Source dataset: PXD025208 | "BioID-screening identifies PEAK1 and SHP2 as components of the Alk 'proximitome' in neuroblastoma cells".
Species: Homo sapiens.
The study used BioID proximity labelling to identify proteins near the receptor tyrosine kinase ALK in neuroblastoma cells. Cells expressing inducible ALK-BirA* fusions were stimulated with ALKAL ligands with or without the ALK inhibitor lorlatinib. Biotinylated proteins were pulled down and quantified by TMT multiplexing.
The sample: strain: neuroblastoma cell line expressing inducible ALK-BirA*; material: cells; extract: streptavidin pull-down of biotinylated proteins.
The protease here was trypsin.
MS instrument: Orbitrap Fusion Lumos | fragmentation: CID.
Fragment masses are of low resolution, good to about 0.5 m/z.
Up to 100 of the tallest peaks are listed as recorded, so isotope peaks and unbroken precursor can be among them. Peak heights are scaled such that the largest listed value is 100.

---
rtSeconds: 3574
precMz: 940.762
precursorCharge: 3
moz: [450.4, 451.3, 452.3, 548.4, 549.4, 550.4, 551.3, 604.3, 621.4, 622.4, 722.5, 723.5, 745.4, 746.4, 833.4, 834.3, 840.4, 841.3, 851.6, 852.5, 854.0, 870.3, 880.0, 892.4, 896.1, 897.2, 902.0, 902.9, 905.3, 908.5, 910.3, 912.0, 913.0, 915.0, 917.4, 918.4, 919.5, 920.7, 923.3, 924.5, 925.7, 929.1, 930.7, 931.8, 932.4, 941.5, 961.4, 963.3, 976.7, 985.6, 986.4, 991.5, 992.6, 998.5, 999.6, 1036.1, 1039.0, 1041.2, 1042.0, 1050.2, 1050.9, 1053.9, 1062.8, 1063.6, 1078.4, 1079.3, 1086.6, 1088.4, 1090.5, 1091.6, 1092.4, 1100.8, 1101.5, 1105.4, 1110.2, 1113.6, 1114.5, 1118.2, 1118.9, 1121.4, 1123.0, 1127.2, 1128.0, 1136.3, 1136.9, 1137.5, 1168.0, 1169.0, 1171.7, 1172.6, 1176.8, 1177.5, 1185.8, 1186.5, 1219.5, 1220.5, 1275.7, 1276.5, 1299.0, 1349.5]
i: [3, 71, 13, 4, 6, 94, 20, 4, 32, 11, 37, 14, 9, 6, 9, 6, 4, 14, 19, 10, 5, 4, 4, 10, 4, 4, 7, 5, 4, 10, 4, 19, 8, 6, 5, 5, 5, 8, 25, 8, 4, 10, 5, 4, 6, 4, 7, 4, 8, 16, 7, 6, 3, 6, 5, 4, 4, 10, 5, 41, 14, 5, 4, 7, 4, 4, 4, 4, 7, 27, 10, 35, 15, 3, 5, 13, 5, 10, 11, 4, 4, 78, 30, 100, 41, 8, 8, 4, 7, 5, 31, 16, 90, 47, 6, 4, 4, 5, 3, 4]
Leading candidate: NRPDYVSEEEEDDEDFETAVK[+304.2071] [99%]
Formula: C113[13C]7H179N27[15N]2O49
Calculated mass: 2819.2582 Da
Share of listed intensity explained: 51%
Bonds covered: 12 of 20
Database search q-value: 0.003
Source protein: E3 SUMO-protein ligase RanBP2 (RANBP2, P49792)
Protein's organism: Homo sapiens
Measured neutral mass: 2819.264 Da
Residues whose order the peaks leave open: N1-R2, P3-V6, S7-E8, E11-E14
Interpreted peaks: 1136.3 -> b(19)(2+) | 550.4 -> y(2) | 1185.8 -> b(20)(2+) | 451.3 -> y(1) | 1050.2 -> b(17)(2+) | 722.5 -> y(4) | 1100.8 -> b(18)(2+) | 621.4 -> y(3) | 1091.6 -> b(18)-18(2+) | 551.3 -> y(2) iso1 | 851.6 -> y(5) | 912.0 -> b(15)(2+) | 985.6 -> b(16)(2+) | 723.5 -> y(4) iso1 | 452.3 -> y(1) iso1 | 1113.6 -> y(7) | 622.4 -> y(3) iso1 | 852.5 -> y(5) iso1 | 745.4 -> b(6) | 961.4 -> b(8) | 1090.5 -> b(9) | 1219.5 -> b(10) | 998.5 -> y(6) | 1114.5 -> y(7) iso1 | 1220.5 -> b(10) iso1 | 1275.7 -> y(19)(2+)